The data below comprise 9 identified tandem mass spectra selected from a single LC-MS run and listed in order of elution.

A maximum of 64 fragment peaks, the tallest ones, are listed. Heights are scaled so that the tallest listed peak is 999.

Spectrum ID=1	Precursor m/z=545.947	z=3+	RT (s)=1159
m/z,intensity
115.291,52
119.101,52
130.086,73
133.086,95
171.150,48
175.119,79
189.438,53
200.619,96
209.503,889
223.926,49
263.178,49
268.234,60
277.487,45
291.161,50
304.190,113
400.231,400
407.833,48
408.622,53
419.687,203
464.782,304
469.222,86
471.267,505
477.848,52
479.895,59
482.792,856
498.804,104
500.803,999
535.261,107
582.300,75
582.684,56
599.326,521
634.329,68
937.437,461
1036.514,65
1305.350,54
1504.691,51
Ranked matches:
- VPSHNVSTDVQAPQR picked at isotope +1	very strong, 99%
Modifications: none; Chemical formula: C68H111N23O24; Calculated monoisotopic mass: 1633.8172 Da; From protein: Citrate lyase beta subunit (citE1, Q0K8F4); Organism: Cupriavidus necator; Precursor neutral mass: 1634.819 Da (M+1 peak)
Annotated peaks: 599.326 is y5; 471.267 is y4; 937.437 is b9; 400.231 is y3; 535.261 is b5; 200.619 is y3++; 469.222 is b9++; 175.119 is y1; 582.300 is y5-NH3; 634.329 is b6; 1036.514 is b10

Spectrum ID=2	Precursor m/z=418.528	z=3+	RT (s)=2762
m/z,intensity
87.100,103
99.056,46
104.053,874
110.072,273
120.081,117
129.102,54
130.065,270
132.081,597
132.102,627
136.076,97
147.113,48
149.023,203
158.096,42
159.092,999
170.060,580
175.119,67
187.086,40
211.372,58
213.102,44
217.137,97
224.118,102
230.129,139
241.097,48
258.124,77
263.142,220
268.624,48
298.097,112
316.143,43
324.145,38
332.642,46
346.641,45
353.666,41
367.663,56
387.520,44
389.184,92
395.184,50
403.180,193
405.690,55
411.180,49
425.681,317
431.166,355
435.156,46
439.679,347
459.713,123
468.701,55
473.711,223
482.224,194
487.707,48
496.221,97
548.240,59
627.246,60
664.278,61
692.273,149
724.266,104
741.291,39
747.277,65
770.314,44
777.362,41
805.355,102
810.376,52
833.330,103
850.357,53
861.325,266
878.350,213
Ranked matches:
- WAWHC(+57.02)HLML	very strong, 99%
Modifications: carbamidomethylation on C5; Chemical formula: C59H80N16O11S2; Calculated monoisotopic mass: 1252.5634 Da; From protein: Copper resistance protein A, multi-copper oxidase (copA, Q0JZ57); Organism: Cupriavidus necator; Precursor neutral mass: 1252.562 Da
Annotated peaks: 159.092 is imm. W; 104.053 is imm. M; 132.102 is y1; 439.679 is b6++; 110.072 is imm. H; 263.142 is y2; 878.350 is b6; 230.129 is a2; 298.097 is internal HC(+57.02); 496.221 is b7++; 258.124 is b2; 548.240 is internal HC(+57.02)HL; 405.690 is y6++; 850.357 is a6; 810.376 is y6; 395.184 is internal AWH; 411.180 is internal C(+57.02)HL; 435.156 is internal HC(+57.02)H; 741.291 is b5; 324.145 is internal WH

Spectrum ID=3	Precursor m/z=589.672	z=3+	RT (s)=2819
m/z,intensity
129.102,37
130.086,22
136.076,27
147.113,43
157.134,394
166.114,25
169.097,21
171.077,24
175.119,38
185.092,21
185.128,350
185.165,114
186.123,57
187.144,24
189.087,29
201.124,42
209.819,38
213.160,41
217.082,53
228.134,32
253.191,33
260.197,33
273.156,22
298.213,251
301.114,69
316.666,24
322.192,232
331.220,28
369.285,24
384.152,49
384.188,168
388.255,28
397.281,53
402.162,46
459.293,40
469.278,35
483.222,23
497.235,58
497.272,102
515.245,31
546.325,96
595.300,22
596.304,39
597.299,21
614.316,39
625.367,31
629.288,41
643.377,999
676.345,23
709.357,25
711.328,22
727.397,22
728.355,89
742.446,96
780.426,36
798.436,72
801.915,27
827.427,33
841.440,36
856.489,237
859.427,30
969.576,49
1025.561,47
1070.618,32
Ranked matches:
- AILVN(+0.98)GQTLNVPSAQIK	strong, 95%
Modifications: deamidation on N5; Chemical formula: C78H135N21O25; Calculated monoisotopic mass: 1765.9938 Da; From protein: Small ribosomal subunit protein uS4 (rpsD, Q0K644); Organism: Cupriavidus necator; Precursor neutral mass: 1765.994 Da
Annotated peaks: 643.377 is y6; 157.134 is a2; 185.128 is b2; 298.213 is b3; 856.489 is y8; 322.192 is y6++; 384.188 is internal PSAQ; 185.165 is internal LV-CO; 497.272 is internal PSAQI; 742.446 is y7; 546.325 is y5; 798.436 is b8; 301.114 is internal N(+0.98)GQ; 397.281 is b4; 969.576 is y9; 1025.561 is b10; 402.162 is internal N(+0.98)GQT; 147.113 is y1; 213.160 is internal LV; 459.293 is y4; 129.102 is y1-H2O; 780.426 is b8-H2O; 260.197 is y2; 1070.618 is y10; 228.134 is internal LN; 625.367 is y6-H2O; 388.255 is y3; 369.285 is a4; 130.086 is y1-NH3; 185.092 is internal PS

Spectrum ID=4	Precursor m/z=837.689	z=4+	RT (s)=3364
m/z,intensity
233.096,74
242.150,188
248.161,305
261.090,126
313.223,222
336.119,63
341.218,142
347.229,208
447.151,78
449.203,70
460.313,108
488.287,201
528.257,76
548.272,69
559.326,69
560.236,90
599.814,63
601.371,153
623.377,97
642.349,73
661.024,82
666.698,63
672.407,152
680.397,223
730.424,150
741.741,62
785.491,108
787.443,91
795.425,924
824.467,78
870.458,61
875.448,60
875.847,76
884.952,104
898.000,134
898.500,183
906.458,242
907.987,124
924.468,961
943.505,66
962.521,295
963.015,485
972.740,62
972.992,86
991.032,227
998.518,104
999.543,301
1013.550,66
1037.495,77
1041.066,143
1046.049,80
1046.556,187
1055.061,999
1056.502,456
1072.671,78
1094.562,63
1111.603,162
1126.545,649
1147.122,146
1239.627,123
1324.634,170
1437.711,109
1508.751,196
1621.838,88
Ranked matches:
- LAGVFIAIGHKPNTDLFEGQLAMEN(+0.98)GYLVTK	very strong, 99%
Modifications: deamidation on N25; Chemical formula: C153H239N37O45S; Calculated monoisotopic mass: 3346.7272 Da; Precursor neutral mass: 3346.727 Da
Annotated peaks: 1055.061 is b20++; 924.468 is y8; 795.425 is y7; 1126.545 is y10; 963.015 is b18++ 13C; 248.161 is y2; 962.521 is b18++; 906.458 is y8-H2O; 991.032 is b19++; 680.397 is y6; 313.223 is a4; 347.229 is y3; 488.287 is b5; 242.150 is b3; 1046.556 is b20-NH3++; 898.500 is b17++ 13C; 1111.603 is b21++; 601.371 is b6; 672.407 is b7; 1147.122 is b22++; 341.218 is b4; 898.000 is b17++; 261.090 is internal ME; 1239.627 is y11; 460.313 is y4; 785.491 is b8; 623.377 is y5; 661.024 is b19+++; 1046.049 is b20-H2O++; 447.151 is internal AMEN(+0.98); 824.467 is b16++; 1037.495 is y9-H2O; 528.257 is y9++; 233.096 is internal ME-CO; 449.203 is internal N(+0.98)GYL; 336.119 is internal N(+0.98)GY

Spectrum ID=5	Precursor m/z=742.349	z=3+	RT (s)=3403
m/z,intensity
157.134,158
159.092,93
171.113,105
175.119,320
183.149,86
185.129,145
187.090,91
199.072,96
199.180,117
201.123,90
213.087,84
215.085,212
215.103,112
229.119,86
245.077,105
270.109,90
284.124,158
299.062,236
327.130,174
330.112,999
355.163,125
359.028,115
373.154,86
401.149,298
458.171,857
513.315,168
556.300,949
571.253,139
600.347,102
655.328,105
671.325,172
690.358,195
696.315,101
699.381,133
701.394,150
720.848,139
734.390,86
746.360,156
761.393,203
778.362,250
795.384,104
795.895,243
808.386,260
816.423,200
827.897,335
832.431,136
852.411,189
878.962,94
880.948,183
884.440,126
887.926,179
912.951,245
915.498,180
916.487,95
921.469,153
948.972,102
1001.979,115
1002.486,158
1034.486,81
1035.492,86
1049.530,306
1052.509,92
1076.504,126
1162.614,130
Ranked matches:
- (+26.02)-MGDAGLVDMM(+15.99)LGALHDPFHR	strong, 85%
- (+26.02)-MGDAGLVDM(+15.99)MLGALHDPFHR	very weak, 5%
Modifications: an acetaldehyde adduct on the N-terminus and oxidation on M10; Calculated monoisotopic mass: 2224.0228 Da; From protein: Beta-ketothiolase BktB (bktB, Q0KBP1); Organism: Cupriavidus necator; Precursor neutral mass: 2224.025 Da
Annotated peaks for the leading candidate: 330.112 is b3; 556.300 is y4; 458.171 is b5; 827.897 is y14++; 175.119 is y1; 1049.530 is y9; 401.149 is b4; 808.386 is y6; 778.362 is y13++; 912.951 is y16++; 795.895 is y14-CH4SO++; 215.085 is b2; 880.948 is y16-CH4SO++; 671.325 is y5; 157.134 is internal AL-CO; 1002.486 is y19-CH4SO++; 746.360 is y13-CH4SO++; 921.469 is y7; 185.129 is internal AL; 571.253 is b6; 720.848 is y12++; 1162.614 is y10; 884.440 is y15++; 215.103 is internal VD; 655.328 is y11++; 171.113 is internal GL; 187.090 is a2; 373.154 is a4; 213.087 is internal DP; 1034.486 is y19++

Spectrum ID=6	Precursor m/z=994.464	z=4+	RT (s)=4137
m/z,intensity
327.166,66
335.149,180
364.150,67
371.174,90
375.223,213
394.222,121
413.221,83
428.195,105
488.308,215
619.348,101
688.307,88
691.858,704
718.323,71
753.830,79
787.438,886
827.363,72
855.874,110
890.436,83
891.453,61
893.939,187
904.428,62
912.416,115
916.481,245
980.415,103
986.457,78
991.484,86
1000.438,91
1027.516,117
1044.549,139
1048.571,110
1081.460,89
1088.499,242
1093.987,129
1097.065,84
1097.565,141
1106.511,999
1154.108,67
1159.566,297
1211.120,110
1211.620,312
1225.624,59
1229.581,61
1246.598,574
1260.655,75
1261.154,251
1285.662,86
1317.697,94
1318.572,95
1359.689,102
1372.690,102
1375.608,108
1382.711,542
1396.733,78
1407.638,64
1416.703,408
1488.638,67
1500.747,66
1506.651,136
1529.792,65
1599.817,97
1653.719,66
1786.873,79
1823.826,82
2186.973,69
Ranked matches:
- ETGIRFGETDPN(+0.98)GMFGLFDTPC(+57.02)IGLSDQEPAMLIDK picked at isotope +2	strong, 90%
Modifications: deamidation on N12 and carbamidomethylation on C22; Chemical formula: C173H266N42O59S3; Calculated monoisotopic mass: 3971.8267 Da; From protein: NAD-reducing hydrogenase HoxS subunit alpha (hoxF, P22317); Organism: Cupriavidus necator; Precursor neutral mass: 3973.827 Da (M+2 peak)
Annotated peaks: 1106.511 is b10; 787.438 is y7; 1246.598 is y11; 1416.703 is y13; 1159.566 is y10; 916.481 is y8; 1088.499 is b10-H2O; 488.308 is y4; 375.223 is y3; 893.939 is y16++; 1506.651 is b14; 1093.987 is b20++; 394.222 is y7++; 1027.516 is y9-NH3; 912.416 is b17++; 855.874 is b16++; 1375.608 is b13; 428.195 is internal PC(+57.02)IG; 1359.689 is y12; 619.348 is y5; 371.174 is internal PC(+57.02)I; 688.307 is b13++; 991.484 is b9; 890.436 is b8; 413.221 is internal PAML; 1823.826 is b17; 753.830 is b14++; 1786.873 is y16; 827.363 is b15++; 2186.973 is b20; 364.150 is internal FDT; 1488.638 is b14-H2O; 1653.719 is b15; 1529.792 is y14; 1407.638 is b26++; 1229.581 is y11-NH3

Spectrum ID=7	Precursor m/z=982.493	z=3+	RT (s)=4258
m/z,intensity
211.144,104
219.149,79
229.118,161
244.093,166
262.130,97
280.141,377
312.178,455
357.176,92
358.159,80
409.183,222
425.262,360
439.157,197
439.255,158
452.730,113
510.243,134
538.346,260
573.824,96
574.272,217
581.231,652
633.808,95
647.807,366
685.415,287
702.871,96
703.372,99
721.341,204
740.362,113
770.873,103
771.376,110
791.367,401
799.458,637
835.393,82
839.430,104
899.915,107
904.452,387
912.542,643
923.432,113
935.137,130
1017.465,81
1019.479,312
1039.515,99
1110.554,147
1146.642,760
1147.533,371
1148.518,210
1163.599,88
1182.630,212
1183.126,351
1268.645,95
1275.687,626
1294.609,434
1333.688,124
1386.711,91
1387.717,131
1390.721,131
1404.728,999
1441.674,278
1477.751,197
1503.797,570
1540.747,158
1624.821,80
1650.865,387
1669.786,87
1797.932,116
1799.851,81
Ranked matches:
- AAHEGDPLLDQFFVEEYALNFLIHR picked at isotope +1	very strong, 99%
Modifications: none; Chemical formula: C137H198N34O39; Calculated monoisotopic mass: 2943.4555 Da; From protein: 3-hydroxyisobutyryl-CoA hydrolase (H16_A2291, Q0K9D4); Organism: Cupriavidus necator; Precursor neutral mass: 2944.457 Da (M+1 peak)
Annotated peaks: 1404.728 is y11; 1146.642 is y9; 581.231 is b6; 912.542 is y7; 799.458 is y6; 1275.687 is y10; 1503.797 is y12; 312.178 is y2; 1294.609 is b12; 791.367 is b8; 904.452 is b9; 1650.865 is y13; 280.141 is b3; 1147.533 is b11; 647.807 is b12++; 425.262 is y3; 1183.126 is y19++ 13C; 1019.479 is b10; 685.415 is y5; 1441.674 is b13; 538.346 is y4; 409.183 is b4; 574.272 is b11++; 1182.630 is y19++; 721.341 is b13++; 439.157 is internal HEGD; 244.093 is internal DQ; 229.118 is internal LD; 1540.747 is b14; 439.255 is internal DPLL; 510.243 is b10++; 1387.717 is y11-H2O 13C; 1797.932 is y14; 452.730 is b9++; 771.376 is b14++ 13C; 899.915 is b16++; 211.144 is internal PL; 770.873 is b14++; 703.372 is y11++ 13C; 262.130 is b3-H2O; 573.824 is y9++; 702.871 is y11++; 1268.645 is y21++; 357.176 is internal LDQ; 1386.711 is y11-H2O; 1669.786 is b15; 835.393 is b15++; 358.159 is internal VEE

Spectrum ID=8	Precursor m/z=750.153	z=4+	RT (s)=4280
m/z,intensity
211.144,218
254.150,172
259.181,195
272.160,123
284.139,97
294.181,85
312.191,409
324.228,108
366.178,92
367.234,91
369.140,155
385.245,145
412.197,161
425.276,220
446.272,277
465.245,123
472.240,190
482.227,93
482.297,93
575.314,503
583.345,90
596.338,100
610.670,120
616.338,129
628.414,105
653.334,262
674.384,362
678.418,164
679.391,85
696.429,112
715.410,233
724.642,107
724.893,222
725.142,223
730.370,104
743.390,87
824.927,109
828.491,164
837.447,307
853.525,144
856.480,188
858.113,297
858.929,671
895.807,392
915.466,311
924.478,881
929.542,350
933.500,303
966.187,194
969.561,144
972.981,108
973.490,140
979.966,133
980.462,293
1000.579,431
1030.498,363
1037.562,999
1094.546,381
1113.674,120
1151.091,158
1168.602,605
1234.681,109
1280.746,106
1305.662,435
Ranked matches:
- TPILGTIIKDDLPWQHMLSYVESAIR picked at isotope +1	very strong, 99%
Modifications: none; Chemical formula: C137H218N34O39S; Calculated monoisotopic mass: 2995.5841 Da; From protein: Nitrite/sulfite reductase (cysI1, Q0K7E6); Organism: Cupriavidus necator; Precursor neutral mass: 2996.583 Da (M+1 peak)
Annotated peaks: 1037.562 is y9; 924.478 is y8; 858.929 is y14++; 1168.602 is y10; 575.314 is y5; 1305.662 is y11; 312.191 is b3; 895.807 is y23+++; 1094.546 is y18++; 1030.498 is y17++; 674.384 is y6; 915.466 is y15++; 837.447 is y7; 933.500 is y24+++; 858.113 is y22+++; 446.272 is y4; 653.334 is y11++; 725.142 is y25++++ 13C2; 724.893 is y25++++ 13C; 425.276 is b4; 211.144 is internal PI; 472.240 is internal IKDD; 254.150 is internal LGT-H2O; 678.418 is b7-H2O; 412.197 is internal PWQ; 1151.091 is y19++; 385.245 is internal ILGT; 973.490 is y16++ 13C; 272.160 is internal LGT; 696.429 is b7; 972.981 is y16++; 324.228 is internal PIL; 724.642 is y25++++; 1280.746 is b12; 284.139 is internal PW; 482.297 is b5; 583.345 is b6; 294.181 is b3-H2O

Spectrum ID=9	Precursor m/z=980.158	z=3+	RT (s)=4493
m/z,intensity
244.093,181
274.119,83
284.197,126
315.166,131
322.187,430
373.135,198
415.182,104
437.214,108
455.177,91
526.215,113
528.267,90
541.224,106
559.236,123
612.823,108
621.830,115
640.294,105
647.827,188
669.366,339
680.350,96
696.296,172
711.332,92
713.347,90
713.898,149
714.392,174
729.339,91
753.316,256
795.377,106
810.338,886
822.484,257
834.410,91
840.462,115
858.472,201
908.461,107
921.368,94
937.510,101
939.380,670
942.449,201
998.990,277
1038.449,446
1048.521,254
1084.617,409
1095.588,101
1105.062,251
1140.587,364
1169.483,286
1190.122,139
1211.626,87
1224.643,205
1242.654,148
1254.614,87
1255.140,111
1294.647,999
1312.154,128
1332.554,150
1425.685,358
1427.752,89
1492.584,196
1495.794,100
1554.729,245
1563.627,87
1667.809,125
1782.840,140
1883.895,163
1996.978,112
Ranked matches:
- SVQDEVALVLTDLEMPEMDGFTLTRK picked at isotope +1	very strong, 99%
Modifications: none; Chemical formula: C127H209N31O44S2; Calculated monoisotopic mass: 2936.4511 Da; From protein: Chemotaxis signal transduction protein CheV (cheV, Q0JZ02); Organism: Cupriavidus necator; Precursor neutral mass: 2937.452 Da (M+1 peak)
Annotated peaks: 1294.647 is y11; 1140.587 is y20++; 1425.685 is y12; 998.990 is y17++; 822.484 is y7; 1048.521 is y18++; 1105.062 is y19++; 1554.729 is y13; 942.449 is y16++; 373.135 is internal QDE; 647.827 is y11++; 244.093 is internal QD; 1883.895 is y16; 1782.840 is y15; 1190.122 is y21++; 315.166 is b3; 1312.154 is y23++; 284.197 is internal VAL; 1667.809 is y14; 559.236 is b5; 1996.978 is y17; 541.224 is b5-H2O; 640.294 is b6-H2O; 415.182 is internal DEVA; 937.510 is y8; 711.332 is b7-H2O; 834.410 is y14++; 729.339 is b7; 713.347 is y12++

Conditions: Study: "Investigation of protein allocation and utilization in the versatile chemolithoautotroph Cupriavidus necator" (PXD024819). The origin of the sample is Cupriavidus necator H16. Enzyme used for proteolysis: trypsin. The instrument was Q Exactive HF, and the fragmentation method was HCD.